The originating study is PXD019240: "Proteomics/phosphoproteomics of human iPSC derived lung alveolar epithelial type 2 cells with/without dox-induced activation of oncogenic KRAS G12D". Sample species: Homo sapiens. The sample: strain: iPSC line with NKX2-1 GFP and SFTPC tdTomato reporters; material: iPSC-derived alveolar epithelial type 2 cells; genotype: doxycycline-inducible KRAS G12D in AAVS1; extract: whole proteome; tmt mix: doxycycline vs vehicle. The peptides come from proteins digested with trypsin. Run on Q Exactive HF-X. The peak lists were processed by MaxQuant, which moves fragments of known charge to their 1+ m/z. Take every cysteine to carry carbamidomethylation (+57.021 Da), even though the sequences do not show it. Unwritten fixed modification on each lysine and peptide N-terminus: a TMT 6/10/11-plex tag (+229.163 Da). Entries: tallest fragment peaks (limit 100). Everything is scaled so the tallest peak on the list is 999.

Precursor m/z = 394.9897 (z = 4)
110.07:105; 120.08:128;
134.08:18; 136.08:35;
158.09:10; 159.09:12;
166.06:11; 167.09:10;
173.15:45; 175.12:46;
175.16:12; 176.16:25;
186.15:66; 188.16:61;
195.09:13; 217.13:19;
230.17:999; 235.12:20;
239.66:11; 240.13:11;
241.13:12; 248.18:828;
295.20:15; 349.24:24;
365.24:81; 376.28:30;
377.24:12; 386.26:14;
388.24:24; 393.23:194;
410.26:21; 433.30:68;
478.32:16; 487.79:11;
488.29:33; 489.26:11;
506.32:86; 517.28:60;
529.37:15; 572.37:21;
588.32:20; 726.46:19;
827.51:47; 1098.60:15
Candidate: YIPFTHGKR
How sure: 99%
Other candidates: nothing close
PTMs: only the fixed ones
Elemental formula: C69[13C]8H119N17[15N]2O16
Calculated mass: 1575.9291 Da
Share of listed intensity explained: 54%
Organism: Homo sapiens
Identified fragments:
H immonium: 110.07
F immonium: 120.08
Y immonium: 136.08
y1-NH3: 158.09
y1: 175.12
intact tag: 230.17
y3++: 295.20
a1: 365.24
b1: 393.23
a2: 478.32
y6++: 487.79
b2: 506.32
y3-NH3: 572.37
y4: 726.46
y5: 827.51